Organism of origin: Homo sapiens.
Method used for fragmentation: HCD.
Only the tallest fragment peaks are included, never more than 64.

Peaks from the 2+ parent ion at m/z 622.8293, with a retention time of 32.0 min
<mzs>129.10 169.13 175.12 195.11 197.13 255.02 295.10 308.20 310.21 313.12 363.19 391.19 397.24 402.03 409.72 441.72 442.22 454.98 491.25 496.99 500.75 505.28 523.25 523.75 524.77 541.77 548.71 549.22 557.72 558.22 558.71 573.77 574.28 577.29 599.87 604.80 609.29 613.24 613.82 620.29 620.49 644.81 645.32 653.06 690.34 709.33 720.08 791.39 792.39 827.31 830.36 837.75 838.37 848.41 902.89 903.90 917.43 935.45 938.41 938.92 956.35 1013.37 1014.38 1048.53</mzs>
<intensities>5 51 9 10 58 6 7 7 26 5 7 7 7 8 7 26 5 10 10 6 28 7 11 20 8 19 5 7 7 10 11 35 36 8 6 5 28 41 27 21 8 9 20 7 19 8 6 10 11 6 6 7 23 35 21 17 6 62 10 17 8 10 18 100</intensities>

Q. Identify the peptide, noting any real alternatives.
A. PVLSGTGEETVR [99%]

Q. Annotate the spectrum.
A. {"175.12": "y(1) +R", "690.34": "y(6)", "791.39": "y(7) +T", "848.41": "y(8) +G", "935.45": "y(9) +S", "1048.53": "y(10) +L", "524.77": "y(10)++", "197.13": "b(2) +PV", "310.21": "b(3) +L", "397.24": "b(4) +S", "917.43": "y(9)-H2O", "169.13": "a(2)", "613.82": "p-H2O++"}

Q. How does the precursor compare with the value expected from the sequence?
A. Error in ppm: +2.6 (calculated m/z 622.8277).

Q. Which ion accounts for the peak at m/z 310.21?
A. That peak, m/z 310.21, is b(3): the first 3 residues (PVL), charge 1+.